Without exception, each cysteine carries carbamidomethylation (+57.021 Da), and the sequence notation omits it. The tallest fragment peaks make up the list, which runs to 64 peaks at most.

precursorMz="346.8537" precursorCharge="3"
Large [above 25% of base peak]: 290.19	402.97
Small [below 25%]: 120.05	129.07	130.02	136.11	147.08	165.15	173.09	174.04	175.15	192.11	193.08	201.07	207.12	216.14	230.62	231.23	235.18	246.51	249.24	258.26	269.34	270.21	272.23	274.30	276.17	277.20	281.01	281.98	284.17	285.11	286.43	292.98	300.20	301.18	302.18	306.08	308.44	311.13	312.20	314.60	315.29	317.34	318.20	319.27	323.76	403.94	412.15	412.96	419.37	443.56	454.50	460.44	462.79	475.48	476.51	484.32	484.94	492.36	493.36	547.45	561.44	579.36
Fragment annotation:
y1 147.08
y2 276.17
y4 460.44
y4(2+) 230.62
y5 547.45
y5(2+) 274.30
b2 216.14
b4 492.36
b5 579.36
b5(2+) 290.19
immonium F 120.05
b4+i 493.36
Suggested sequence: SKFESLAEK - 0.99
Calculated mass: 1037.5393 Da
Cleavages seen: 5 of 8
Neutral mass: 1037.539 Da
Order not fixed by the main ion series: S1-K2, F3-E4, L6-A7

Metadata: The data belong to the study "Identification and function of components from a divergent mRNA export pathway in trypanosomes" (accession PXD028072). Source species: Trypanosoma cruzi Dm28c. Sample conditions: strain: Dm28c; treatment: pull-down bait TceIF4AIII. Digested with trypsin. Instrument | LTQ Orbitrap XL ETD. Fragment tolerance: 0.5 m/z.